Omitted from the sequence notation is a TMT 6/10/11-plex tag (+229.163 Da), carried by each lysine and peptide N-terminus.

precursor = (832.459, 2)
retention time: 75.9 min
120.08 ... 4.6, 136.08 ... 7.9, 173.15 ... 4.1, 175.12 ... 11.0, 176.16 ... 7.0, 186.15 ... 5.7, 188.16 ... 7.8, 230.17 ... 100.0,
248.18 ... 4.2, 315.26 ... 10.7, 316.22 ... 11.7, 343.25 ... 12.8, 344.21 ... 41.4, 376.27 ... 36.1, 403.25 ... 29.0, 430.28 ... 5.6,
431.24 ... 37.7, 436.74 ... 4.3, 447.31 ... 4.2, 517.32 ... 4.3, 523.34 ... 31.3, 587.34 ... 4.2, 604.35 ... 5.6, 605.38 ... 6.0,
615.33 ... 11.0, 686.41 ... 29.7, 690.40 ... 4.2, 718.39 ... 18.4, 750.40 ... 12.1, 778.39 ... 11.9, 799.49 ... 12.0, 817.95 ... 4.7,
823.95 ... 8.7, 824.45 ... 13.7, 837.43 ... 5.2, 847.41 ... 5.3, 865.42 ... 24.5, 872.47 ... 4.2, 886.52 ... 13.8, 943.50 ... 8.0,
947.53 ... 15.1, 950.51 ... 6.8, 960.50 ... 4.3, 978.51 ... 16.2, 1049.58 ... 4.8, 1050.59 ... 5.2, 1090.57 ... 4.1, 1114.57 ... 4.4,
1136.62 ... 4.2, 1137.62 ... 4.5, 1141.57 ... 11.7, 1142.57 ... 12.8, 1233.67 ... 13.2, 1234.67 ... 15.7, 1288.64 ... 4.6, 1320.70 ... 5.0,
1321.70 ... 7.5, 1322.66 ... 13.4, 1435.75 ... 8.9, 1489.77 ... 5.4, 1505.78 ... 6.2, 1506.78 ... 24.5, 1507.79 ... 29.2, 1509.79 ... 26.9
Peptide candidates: {"NSPSYSLYFK": 0.99}
Modifications: only the fixed ones; Theoretical neutral mass: 1662.9023 Da; Share of listed intensity explained: 68%; Bonds covered: 9 of 9; Observed mass: 1662.903 Da
Labelled peaks:
120.08 ... 4.6 Imm-F, 136.08 ... 7.9 Imm-Y, 173.15 ... 4.1 ?, 175.12 ... 11.0 ?, 176.16 ... 7.0 ?, 186.15 ... 5.7 ?, 188.16 ... 7.8 ?, 230.17 ... 100.0 whole tag,
248.18 ... 4.2 ?, 315.26 ... 10.7 ?, 316.22 ... 11.7 a1, 343.25 ... 12.8 ?, 344.21 ... 41.4 b1, 376.27 ... 36.1 y1, 403.25 ... 29.0 a2, 430.28 ... 5.6 ?,
431.24 ... 37.7 b2, 436.74 ... 4.3 ?, 447.31 ... 4.2 ?, 517.32 ... 4.3 ?, 523.34 ... 31.3 y2, 587.34 ... 4.2 a4, 604.35 ... 5.6 ?, 605.38 ... 6.0 ?,
615.33 ... 11.0 b4, 686.41 ... 29.7 y3, 690.40 ... 4.2 ?, 718.39 ... 18.4 ?, 750.40 ... 12.1 a5, 778.39 ... 11.9 b5, 799.49 ... 12.0 y4, 817.95 ... 4.7 ?,
823.95 ... 8.7 parent-NH3++, 824.45 ... 13.7 parent-NH3++ 13C, 837.43 ... 5.2 a6, 847.41 ... 5.3 b6-H2O, 865.42 ... 24.5 b6, 872.47 ... 4.2 ?, 886.52 ... 13.8 y5, 943.50 ... 8.0 ?,
947.53 ... 15.1 ?, 950.51 ... 6.8 a7, 960.50 ... 4.3 b7-H2O, 978.51 ... 16.2 b7, 1049.58 ... 4.8 y6, 1050.59 ... 5.2 y6 13C, 1090.57 ... 4.1 ?, 1114.57 ... 4.4 ?,
1136.62 ... 4.2 y7, 1137.62 ... 4.5 y7 13C, 1141.57 ... 11.7 b8, 1142.57 ... 12.8 b8 13C, 1233.67 ... 13.2 y8, 1234.67 ... 15.7 y8 13C, 1288.64 ... 4.6 b9, 1320.70 ... 5.0 y9,
1321.70 ... 7.5 y9 13C, 1322.66 ... 13.4 ?, 1435.75 ... 8.9 ?, 1489.77 ... 5.4 ?, 1505.78 ... 6.2 ?, 1506.78 ... 24.5 ?, 1507.79 ... 29.2 ?, 1509.79 ... 26.9 ?
Probable co-eluting peptide: LSSSNPGAFTLSVR, charge 2, m/z 832.96; its peaks: 175.12 y1, 430.28 b2, 517.32 b3, 604.35 b4, 718.39 b5, 872.47 b7, 943.50 b8, 947.53 y9, 1090.57 b9, 1322.66 y13

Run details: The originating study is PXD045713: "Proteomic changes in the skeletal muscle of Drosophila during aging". Species sampled: Drosophila melanogaster. Experimental condition: run type: fraction series; strain: w1118; material: thorax (skeletal muscle), male; mixed conditions: age 1 week and 8 weeks; fraction: 3. The digestion used trypsin. Mass spectrometer Orbitrap Fusion, fragmentation HCD.